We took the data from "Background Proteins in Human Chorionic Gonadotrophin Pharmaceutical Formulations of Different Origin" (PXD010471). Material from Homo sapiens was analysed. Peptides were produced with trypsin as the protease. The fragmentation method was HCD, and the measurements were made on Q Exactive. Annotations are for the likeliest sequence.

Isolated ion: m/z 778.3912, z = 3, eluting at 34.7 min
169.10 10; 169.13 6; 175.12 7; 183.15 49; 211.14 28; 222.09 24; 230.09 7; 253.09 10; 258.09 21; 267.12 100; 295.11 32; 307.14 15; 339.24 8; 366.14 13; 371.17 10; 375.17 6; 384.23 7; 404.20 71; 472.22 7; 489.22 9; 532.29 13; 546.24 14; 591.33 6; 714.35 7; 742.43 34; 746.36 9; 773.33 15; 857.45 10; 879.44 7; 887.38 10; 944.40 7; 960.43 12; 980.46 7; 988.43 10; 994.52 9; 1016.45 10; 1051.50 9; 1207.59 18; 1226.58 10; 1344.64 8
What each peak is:
267.12  a2
404.20  y3
183.15  internal-PI-28
742.43  y6
295.11  b2
211.14  internal-PI
258.09  internal-PC(+57.02)
307.14  y2
532.29  y4
366.14  b3
169.10  internal-AP
253.09  internal-HD
857.45  y7
371.17  internal-PIC(+57.02)
994.52  y8
339.24  internal-PIK
472.22  internal-PIC(+57.02)T
230.09  internal-PC(+57.02)-28
714.35  internal-PIC(+57.02)TLE
879.44  y14(2+)
375.17  internal-IC(+57.02)T
Peptide: MYAPIC(+57.02)TLEFLHDPIKPC(+57.02)K [confident, 99%]
Formula: C106H165N25O28S3
Monoisotopic mass: 2332.1418 Da
Mass error: +4.3 ppm
Bonds covered: 9 of 18
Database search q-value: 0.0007
Protein match: Secreted frizzled-related protein 4 (SFRP4, Q6FHJ7)
Location: 80-98
Species: Homo sapiens
Precursor neutral mass: 2332.152 Da
Residues whose order the peaks leave open: M1-Y2, P4-I5, C6-L11, P14-I15, C18-K19